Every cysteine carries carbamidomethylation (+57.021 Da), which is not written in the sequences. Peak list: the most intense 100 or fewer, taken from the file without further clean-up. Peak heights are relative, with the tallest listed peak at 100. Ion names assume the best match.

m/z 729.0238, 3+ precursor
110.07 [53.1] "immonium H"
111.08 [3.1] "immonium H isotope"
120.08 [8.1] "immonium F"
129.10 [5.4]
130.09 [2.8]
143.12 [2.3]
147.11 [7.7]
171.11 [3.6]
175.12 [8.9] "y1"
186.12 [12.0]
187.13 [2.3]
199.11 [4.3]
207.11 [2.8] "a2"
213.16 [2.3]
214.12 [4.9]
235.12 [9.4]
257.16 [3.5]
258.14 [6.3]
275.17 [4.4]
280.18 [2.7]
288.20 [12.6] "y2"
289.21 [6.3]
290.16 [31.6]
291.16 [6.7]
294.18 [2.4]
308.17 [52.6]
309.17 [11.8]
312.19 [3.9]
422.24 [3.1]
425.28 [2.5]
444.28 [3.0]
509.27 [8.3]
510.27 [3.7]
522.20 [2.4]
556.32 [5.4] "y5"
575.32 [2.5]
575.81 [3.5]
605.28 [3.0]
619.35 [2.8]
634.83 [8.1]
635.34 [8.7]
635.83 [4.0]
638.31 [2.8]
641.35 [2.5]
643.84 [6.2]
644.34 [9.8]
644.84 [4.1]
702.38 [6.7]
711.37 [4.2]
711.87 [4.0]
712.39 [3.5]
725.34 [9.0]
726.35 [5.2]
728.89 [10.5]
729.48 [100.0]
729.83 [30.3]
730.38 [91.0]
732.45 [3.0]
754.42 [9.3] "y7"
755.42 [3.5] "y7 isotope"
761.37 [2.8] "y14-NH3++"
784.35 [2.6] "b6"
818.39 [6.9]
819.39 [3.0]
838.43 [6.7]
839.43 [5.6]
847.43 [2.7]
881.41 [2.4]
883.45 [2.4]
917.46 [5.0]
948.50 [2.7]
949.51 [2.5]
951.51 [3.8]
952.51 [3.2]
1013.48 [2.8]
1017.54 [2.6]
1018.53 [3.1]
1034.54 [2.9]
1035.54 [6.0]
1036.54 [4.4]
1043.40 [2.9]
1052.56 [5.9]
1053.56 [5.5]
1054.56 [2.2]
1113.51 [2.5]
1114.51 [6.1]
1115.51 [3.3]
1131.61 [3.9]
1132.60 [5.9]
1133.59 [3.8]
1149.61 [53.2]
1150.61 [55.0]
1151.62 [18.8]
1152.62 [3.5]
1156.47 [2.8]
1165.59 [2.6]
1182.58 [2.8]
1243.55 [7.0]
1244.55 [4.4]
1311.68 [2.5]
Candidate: SFFHQHYLGGQEPTPGNIR
Assignment confidence: 90%
Mods: none
Mass error: -0.2 ppm
Matched intensity: 12%
Stretches of unproven order: S1-H6, Y7-E12, P13-T14, P15-N17

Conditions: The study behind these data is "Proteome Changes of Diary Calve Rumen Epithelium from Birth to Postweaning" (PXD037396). Species of origin: Bos taurus. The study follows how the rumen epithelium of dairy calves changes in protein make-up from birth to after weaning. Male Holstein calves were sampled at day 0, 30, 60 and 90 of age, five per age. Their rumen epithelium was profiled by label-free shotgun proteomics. The sample: strain: Holstein; material: rumen epithelium. Protease: trypsin. Acquisition: HCD on Q Exactive HF.